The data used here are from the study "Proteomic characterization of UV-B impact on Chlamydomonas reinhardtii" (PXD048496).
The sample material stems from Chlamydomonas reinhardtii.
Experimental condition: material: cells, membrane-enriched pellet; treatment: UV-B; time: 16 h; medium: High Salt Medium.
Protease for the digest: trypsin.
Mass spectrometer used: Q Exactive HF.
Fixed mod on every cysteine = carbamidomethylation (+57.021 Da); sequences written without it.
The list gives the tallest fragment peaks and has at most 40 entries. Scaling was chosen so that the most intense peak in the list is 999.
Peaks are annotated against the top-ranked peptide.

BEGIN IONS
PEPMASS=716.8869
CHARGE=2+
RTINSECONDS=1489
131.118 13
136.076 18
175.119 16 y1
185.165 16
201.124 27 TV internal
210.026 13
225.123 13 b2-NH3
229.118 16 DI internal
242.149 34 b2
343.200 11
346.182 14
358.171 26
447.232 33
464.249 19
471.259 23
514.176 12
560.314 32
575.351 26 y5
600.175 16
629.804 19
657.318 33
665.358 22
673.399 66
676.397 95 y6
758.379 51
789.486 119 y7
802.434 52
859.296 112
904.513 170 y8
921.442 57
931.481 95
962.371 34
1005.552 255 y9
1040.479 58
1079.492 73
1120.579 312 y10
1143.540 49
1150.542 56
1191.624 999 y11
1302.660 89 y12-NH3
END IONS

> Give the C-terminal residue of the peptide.
Arginine (R)

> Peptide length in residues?
The peptide is 13 residues long.

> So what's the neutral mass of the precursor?
Multiplying (m/z − 1.00728) by 2 gives a neutral mass of 1431.759 Da.

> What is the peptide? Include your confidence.
LQADTDITTTVVR
How sure: almost certain, 99%